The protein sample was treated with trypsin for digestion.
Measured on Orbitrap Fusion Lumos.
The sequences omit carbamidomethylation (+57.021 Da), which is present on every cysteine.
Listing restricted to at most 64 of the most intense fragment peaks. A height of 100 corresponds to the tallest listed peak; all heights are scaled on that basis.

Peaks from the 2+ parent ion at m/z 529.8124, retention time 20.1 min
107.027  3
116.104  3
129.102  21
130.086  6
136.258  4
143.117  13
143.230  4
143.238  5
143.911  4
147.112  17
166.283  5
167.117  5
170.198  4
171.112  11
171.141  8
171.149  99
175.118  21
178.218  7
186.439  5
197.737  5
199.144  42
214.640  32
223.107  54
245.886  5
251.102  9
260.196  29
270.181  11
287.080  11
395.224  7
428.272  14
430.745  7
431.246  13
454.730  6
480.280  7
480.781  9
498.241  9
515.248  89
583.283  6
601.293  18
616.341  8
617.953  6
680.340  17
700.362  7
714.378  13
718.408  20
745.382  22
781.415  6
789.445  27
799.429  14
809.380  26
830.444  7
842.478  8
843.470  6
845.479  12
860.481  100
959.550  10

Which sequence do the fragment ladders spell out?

For precursor m/z 529.8124 and charge 2+: neutral mass 1057.610 Da.

For the y series, read from the C-terminus and start from water plus a proton (19.018):
y1 147.112: +128.094 = K
y2 260.196: +113.084 = L/I
y? 718.408: +458.212 = residues left unassigned
y? 789.445: +71.037 = A
y? 860.481: +71.036 = A
y? 959.550: +99.069 = V
End of the y ladder to MH+: 99.07 = V

b ladder, read from the N-terminal end, beginning with a proton (1.007):
b2 199.144: +198.137 = a gap consistent with V + V
b3 270.181: +71.037 = A
b? 799.429: +529.248 = residues left unassigned
Last b -> MH+ - H2O (whole peptide): 241.18 = a gap (could be K + L/I, in either order)

These steps get as far as VVAA[458.212]LK, leaving the gaps open. I and L are not distinguished.

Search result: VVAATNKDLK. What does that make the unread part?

TNKD weighs 458.213, for the gap of 458.212.
The peptide's calculated mass is 1057.613 Da.

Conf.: 99%
Explained peaks: {"y8": 860.48, "a2": 171.15, "b2": 199.14, "y2": 260.20, "y7": 789.45, "y1-18": 129.10, "y6": 718.41, "y1": 147.11, "b8": 799.43, "int(VA-28)": 143.12, "int(VA)": 171.11, "b3": 270.18, "y9": 959.55, "y9(2+) isotope": 480.78, "y8-18": 842.48, "y9(2+)": 480.28, "y8(2+)": 430.75, "y7(2+)": 395.22, "b8-18": 781.42, "y1-17": 130.09}